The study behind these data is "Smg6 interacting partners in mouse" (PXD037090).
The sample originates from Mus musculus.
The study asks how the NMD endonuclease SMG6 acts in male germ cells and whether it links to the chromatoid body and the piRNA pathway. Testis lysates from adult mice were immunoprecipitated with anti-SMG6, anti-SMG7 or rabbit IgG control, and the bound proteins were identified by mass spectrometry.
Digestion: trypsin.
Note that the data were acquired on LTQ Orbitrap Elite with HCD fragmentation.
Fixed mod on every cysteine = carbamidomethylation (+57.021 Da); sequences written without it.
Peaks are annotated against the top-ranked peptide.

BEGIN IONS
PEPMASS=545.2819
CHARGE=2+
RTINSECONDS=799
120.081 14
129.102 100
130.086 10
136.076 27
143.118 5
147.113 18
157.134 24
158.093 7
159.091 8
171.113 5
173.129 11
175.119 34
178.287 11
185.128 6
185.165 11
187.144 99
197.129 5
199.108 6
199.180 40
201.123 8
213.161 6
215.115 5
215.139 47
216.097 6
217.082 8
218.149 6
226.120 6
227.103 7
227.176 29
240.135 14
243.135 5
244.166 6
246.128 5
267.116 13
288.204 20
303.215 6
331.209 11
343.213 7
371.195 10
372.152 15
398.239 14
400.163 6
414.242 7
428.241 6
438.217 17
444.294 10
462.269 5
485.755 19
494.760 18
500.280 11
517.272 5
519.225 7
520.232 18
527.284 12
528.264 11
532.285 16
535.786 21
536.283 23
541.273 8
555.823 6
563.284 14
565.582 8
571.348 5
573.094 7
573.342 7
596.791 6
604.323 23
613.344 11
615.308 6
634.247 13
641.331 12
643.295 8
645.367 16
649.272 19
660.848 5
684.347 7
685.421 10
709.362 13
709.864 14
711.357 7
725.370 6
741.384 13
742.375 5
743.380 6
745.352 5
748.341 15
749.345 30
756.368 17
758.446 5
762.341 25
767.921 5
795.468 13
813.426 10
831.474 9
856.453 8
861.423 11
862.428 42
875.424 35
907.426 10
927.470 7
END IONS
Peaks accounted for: 187.144 (a2), 215.139 (b2), 875.424 (y7), 762.341 (y6), 536.283 (precursor-H2O++), 485.755 (b8++), 494.760 (y8++), 438.217 (y7++), 372.152 (y3), 120.081 (immonium F), 634.247 (y5), 217.082 (y2-H2O), 519.225 (y4), 400.163 (int DFH), 428.241 (b7++), 197.129 (b2-H2O), 571.348 (b5)
Match: TLLKDFHDT, confident
Modifications: none
Formula: C49H76N12O16
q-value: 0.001
Order not fixed by the main ion series: none